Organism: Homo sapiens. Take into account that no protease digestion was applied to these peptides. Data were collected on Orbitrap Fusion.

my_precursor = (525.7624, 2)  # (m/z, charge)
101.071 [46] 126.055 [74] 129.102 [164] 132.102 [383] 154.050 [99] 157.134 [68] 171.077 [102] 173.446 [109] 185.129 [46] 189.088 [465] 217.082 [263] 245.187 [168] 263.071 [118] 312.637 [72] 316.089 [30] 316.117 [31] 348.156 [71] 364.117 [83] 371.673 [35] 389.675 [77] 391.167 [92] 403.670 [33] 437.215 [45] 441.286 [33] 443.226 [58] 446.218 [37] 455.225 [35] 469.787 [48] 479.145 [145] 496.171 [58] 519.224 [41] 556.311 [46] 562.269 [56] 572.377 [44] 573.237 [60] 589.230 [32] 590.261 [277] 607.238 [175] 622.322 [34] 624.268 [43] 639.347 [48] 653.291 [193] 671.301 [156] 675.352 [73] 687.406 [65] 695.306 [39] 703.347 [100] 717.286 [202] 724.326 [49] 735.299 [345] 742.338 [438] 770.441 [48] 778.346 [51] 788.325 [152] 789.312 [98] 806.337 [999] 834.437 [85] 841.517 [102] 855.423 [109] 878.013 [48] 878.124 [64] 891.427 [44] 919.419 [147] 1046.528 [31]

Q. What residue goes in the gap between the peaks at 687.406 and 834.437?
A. A gap of 147.031 fits methionine (M) with oxidation, residue mass 147.035.

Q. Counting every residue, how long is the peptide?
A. It contains 9 residues.

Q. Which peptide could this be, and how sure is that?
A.
  SEM[Oxidation]DKQALI - 99%

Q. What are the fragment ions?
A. 101.071: imm Q; 132.102: y1; 157.134: internal AL-CO; 185.129: internal AL; 189.088: a2; 217.082: b2; 245.187: y2; 263.071: internal M[Oxidation]D; 364.117: b3; 391.167: internal M[Oxidation]DK; 403.670: b7(2+); 443.226: internal DKQA; 479.145: b4; 519.224: internal M[Oxidation]DKQ; 572.377: y5; 589.230: b5-H2O; 607.238: b5; 671.301: b6-CH4SO; 687.406: y6; 717.286: b6-H2O; 735.299: b6; 742.338: b7-CH4SO; 770.441: y7-CH4SO; 778.346: a7; 788.325: b7-H2O; 789.312: b7-NH3; 806.337: b7; 834.437: y7; 855.423: b8-CH4SO; 891.427: a8; 919.419: b8

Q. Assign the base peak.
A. It is b7 at m/z 806.337: the first 7 residues (SEMDKQA), charge 1+.